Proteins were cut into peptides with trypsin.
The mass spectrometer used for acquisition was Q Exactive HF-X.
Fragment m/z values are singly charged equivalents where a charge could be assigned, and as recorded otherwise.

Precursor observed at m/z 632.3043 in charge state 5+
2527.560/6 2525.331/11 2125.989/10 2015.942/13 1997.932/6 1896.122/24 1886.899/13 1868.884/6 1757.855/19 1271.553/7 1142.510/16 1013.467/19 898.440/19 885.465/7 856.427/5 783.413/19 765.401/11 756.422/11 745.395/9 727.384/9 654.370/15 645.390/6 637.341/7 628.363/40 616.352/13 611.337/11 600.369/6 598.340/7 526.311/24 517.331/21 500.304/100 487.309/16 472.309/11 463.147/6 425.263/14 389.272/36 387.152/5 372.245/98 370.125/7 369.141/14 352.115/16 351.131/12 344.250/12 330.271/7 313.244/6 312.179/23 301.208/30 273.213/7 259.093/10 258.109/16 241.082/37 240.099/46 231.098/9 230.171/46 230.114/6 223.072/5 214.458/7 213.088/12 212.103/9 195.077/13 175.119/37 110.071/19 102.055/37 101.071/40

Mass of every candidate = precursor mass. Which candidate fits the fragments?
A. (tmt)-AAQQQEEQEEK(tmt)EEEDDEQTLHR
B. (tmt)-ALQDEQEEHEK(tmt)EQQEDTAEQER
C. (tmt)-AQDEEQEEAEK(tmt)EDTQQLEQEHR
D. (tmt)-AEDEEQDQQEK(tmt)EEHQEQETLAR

A.

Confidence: confident
What each peak is: 101.071 is imm. Q, 102.055 is imm. E, 110.071 is imm. H, 175.119 is y1, 212.103 is int. QT-18, 230.114 is int. QT, 230.171 is cleaved tag, 231.098 is int. EE-28, 240.099 is int. QE-18, 241.082 is int. EE-18, 258.109 is int. QE, 259.093 is int. EE, 273.213 is a1, 301.208 is b1, 312.179 is y2, 344.250 is a2, 369.141 is int. QEE-18, 372.245 is b2, 387.152 is int. QEE, 425.263 is y3, 472.309 is a3, 487.309 is int. EK(tmt), 500.304 is b3, 526.311 is y4, 598.340 is int. EEK(tmt)-18, 600.369 is a4, 611.337 is b4-17, 616.352 is int. EEK(tmt), 628.363 is b4, 637.341 is y5-17, 654.370 is y5, 745.395 is int. EEK(tmt)E, 756.422 is b5, 765.401 is y6-18, 783.413 is y6, 885.465 is b6, 898.440 is y7, 1013.467 is y8, 1142.510 is y9, 1271.553 is y10, 1757.855 is y12, 1868.884 is y13-18, 1886.899 is y13, 1997.932 is y14-18, 2015.942 is y14, 2125.989 is y15-18